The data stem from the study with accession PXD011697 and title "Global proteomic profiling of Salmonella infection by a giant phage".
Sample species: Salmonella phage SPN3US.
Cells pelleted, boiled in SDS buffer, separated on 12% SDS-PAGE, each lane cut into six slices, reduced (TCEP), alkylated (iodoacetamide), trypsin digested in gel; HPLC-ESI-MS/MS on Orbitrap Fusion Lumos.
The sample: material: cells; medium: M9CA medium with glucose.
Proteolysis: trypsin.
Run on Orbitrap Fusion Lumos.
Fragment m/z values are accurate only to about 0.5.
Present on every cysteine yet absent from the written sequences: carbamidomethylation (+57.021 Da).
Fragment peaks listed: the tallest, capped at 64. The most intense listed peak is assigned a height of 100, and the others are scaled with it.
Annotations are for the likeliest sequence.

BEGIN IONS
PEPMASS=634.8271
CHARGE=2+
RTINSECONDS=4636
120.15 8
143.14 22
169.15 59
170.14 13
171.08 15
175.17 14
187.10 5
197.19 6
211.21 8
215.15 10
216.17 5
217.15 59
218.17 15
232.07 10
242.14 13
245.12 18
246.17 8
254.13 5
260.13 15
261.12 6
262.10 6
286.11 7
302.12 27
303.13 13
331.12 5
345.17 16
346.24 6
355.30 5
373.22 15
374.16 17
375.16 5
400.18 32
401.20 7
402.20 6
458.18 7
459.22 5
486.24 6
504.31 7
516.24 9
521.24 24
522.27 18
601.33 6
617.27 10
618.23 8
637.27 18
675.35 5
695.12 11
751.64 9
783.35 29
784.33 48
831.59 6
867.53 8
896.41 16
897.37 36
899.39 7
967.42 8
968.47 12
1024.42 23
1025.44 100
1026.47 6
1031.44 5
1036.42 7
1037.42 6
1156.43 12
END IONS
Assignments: imm. F at 120.15, y1 at 175.17, a2 at 217.15, b2 at 245.12, y2-NH3 at 286.11, b3 at 302.12, y2 at 303.13, a4 at 345.17, b4 at 373.22, y3 at 374.16, y3 13C at 375.16, a5 at 458.18, b5 at 486.24, y4 at 521.24, y6 at 783.35, y7 at 896.41, y8 at 967.42, y9 at 1024.42
Possible identities:
1) LMGALFDFAQR (very strong, 99%)
Monoisotopic mass: 1267.6383 Da
Error: +1.0 ppm
Organism: Salmonella phage
Precursor neutral mass: 1267.640 Da